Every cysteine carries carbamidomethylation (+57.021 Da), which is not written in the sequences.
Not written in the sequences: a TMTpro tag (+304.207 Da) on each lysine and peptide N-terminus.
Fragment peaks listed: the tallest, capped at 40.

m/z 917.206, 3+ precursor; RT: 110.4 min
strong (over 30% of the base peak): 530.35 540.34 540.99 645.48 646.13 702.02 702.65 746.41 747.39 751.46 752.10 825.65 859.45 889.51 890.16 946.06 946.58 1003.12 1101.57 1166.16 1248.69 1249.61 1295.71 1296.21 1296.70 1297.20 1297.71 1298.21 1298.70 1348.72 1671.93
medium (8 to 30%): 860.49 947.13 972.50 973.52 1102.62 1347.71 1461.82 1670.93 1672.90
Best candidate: DNKLPILVFELLSEGNIAR, very strong, 99%
Modified residues: only the fixed ones; Chemical formula: C113[13C]14H211N27[15N]4O35; Monoisotopic mass: 2748.6035 Da; From protein: Uridylate kinase (pyrH, A0A291QGT2); Residues: 217-235; Organism: Streptomyces formicae
Peak annotations: [(530.35, "y_5+"), (540.34, "b_4++"), (645.48, "b_6++"), (702.02, "b_7++"), (746.41, "y_7+"), (747.39, "y_7+ M+1"), (751.46, "b_8++"), (859.45, "y_8+"), (860.49, "y_8+ M+1"), (889.51, "b_10++"), (946.58, "b_11++"), (972.50, "y_9+"), (1003.12, "b_12++"), (1101.57, "y_10+"), (1102.62, "y_10+ M+1"), (1166.16, "y_18++"), (1248.69, "y_11+"), (1347.71, "y_12+"), (1670.93, "y_15+")]

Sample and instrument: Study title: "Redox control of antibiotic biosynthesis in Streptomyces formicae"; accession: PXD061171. Organism of origin: Streptomyces formicae. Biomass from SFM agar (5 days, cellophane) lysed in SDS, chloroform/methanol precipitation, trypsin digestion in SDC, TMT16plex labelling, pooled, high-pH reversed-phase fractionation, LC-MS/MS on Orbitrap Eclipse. Experimental condition: material: whole-cell biomass; medium: SFM agar; time: 5 days growth. Digestion of the proteins employed trypsin. The mass spectrometer used was Orbitrap Eclipse, with CID as the fragmentation method. The fragment scans are low resolution (about ±0.5 m/z).